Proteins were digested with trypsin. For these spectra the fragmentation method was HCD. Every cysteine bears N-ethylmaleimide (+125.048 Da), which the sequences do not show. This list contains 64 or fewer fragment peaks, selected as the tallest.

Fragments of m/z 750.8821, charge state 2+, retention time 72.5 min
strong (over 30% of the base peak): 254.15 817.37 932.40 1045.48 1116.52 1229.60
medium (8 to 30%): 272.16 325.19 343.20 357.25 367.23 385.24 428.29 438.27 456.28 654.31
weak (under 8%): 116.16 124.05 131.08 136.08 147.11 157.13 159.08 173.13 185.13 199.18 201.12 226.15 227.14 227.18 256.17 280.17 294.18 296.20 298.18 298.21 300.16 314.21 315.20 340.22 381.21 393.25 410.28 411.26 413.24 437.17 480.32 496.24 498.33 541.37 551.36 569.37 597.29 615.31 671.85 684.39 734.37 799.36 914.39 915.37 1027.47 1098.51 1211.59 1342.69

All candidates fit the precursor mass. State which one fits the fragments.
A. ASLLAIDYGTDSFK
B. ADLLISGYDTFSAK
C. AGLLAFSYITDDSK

Chosen: A (ASLLAIDYGTDSFK).

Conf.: almost certain
Peak labels: a2 131.08; Y immonium 136.08; y1 147.11; int. LA-CO 157.13; b2 159.08; int. SL-CO 173.13; int. LA 185.13; int. LL-CO 199.18; int. SL 201.12; int. LL 227.18; b3-H2O 254.15; b3 272.16; y2 294.18; int. SLL-H2O 296.20; int. LLA 298.21; int. AID 300.16; int. SLL 314.21; a4 357.25; b4-H2O 367.23; y3 381.21; b4 385.24; int. LAID 413.24; a5 428.29; int. DYGT 437.17; b5-H2O 438.27; b5 456.28; y4 496.24; a6 541.37; b6-H2O 551.36; b6 569.37; y5 597.29; y11 2+ 615.31; y6 654.31; y12 2+ 671.85; b7 684.39; y7-H2O 799.36; y7 817.37; y8-H2O 914.39; y8-NH3 915.37; y8 932.40; y9-H2O 1027.47; y9 1045.48; y10-H2O 1098.51; y10 1116.52; y11-H2O 1211.59; y11 1229.60; y12 1342.69